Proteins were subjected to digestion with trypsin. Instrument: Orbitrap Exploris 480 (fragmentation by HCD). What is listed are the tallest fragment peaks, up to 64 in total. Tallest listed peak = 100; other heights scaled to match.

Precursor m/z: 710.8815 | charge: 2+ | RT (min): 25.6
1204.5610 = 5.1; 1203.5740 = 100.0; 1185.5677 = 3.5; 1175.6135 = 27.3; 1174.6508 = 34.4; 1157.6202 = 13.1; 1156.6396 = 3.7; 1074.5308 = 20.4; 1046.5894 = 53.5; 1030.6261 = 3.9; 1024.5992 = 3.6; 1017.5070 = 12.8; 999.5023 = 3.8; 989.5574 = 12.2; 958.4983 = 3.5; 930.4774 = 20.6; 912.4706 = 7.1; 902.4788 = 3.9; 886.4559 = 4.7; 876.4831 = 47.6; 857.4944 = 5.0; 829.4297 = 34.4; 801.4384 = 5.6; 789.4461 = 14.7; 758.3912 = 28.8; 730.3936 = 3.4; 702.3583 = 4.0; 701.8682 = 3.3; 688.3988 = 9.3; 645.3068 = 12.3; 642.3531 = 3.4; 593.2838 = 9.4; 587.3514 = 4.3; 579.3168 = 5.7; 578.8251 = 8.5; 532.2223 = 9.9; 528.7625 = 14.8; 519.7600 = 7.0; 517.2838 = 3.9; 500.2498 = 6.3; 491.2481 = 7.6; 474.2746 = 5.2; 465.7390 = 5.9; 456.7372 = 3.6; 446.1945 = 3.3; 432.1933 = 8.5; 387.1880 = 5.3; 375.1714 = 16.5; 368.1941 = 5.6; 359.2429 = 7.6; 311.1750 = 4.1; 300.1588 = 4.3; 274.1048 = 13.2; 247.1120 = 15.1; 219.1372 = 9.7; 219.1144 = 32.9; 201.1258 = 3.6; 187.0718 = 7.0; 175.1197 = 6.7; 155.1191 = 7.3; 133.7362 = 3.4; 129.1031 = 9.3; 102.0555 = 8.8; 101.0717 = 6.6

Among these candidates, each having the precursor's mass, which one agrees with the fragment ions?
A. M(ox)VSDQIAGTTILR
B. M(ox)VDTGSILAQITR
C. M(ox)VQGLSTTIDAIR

Choose C, M(ox)VQGLSTTIDAIR. Matched b and y fragment ions: 3 for A, 3 for B and 13 for C.

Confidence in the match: 99%
Fragment ions: 101.0717 = imm(Q), 175.1197 = y1, 187.0718 = internal-DA, 201.1258 = internal-LS, 219.1144 = a2, 247.1120 = b2, 300.1588 = internal-IDA, 311.1750 = b3-CH4SO, 359.2429 = y3, 368.1941 = b4-CH4SO, 375.1714 = b3, 432.1933 = b4, 474.2746 = y4, 578.8251 = y11-H2O++, 579.3168 = y11-NH3++, 587.3514 = y5, 688.3988 = y6, 701.8682 = precursor-H2O++, 702.3583 = precursor-NH3++, 789.4461 = y7, 876.4831 = y8, 930.4774 = b9-NH3, 989.5574 = y9, 1046.5894 = y10, 1156.6396 = y11-H2O, 1157.6202 = y11-NH3, 1174.6508 = y11
Another precursor seems to contribute: MREDLLATSGELS, 2+, precursor 711.35. Ions: 219.1372 = y2, 532.2223 = b4, 593.2838 = y6, 645.3068 = b5, 758.3912 = b6, 829.4297 = b7, 1017.5070 = b9, 1074.5308 = b10, 1203.5740 = b11